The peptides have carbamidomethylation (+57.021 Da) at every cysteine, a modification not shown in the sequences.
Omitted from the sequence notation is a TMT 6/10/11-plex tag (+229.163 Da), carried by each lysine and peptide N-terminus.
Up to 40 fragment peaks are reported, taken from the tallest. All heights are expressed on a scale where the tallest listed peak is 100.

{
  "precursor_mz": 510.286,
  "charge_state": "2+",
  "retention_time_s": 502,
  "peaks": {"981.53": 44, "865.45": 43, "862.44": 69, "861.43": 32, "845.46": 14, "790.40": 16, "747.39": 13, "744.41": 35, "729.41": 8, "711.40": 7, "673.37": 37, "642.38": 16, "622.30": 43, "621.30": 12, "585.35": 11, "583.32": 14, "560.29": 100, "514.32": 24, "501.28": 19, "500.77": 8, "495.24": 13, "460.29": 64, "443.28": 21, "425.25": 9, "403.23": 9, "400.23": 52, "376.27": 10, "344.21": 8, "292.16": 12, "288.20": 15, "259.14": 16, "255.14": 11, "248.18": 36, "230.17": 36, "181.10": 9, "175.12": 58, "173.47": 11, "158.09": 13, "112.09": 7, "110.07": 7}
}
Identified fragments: {"y1 +R": 175.12, "y4 +LAT": 460.29, "b3 +SQD": 560.29, "b4 +L": 673.37, "b5 +A": 744.41, "b6 +T": 845.46, "y1-NH3": 158.09, "y2-NH3": 259.14, "prec-H2O²⁺": 501.28, "R-NH3 immonium": 112.09, "intact tag": 230.17}
What it could be:
#1 SQDLATR [good, 95%]
PTMs: only the fixed ones; Calculated monoisotopic mass: 1018.5610 Da; Explained intensity: 41%; Cleavages seen: 4 of 6; Protein's organism: Chaetomium thermophilum

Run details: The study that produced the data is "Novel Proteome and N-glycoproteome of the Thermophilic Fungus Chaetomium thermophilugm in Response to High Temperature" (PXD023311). Taxonomy: Thermochaetoides thermophila. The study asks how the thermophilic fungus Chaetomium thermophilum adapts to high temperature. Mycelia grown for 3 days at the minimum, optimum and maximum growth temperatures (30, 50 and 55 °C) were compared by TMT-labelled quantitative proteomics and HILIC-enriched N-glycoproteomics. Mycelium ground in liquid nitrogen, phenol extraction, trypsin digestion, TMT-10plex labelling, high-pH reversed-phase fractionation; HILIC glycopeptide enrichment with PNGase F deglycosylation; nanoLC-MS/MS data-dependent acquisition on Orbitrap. Cleaved with trypsin. Tandem mass spectra were obtained on Q Exactive Plus by means of HCD fragmentation.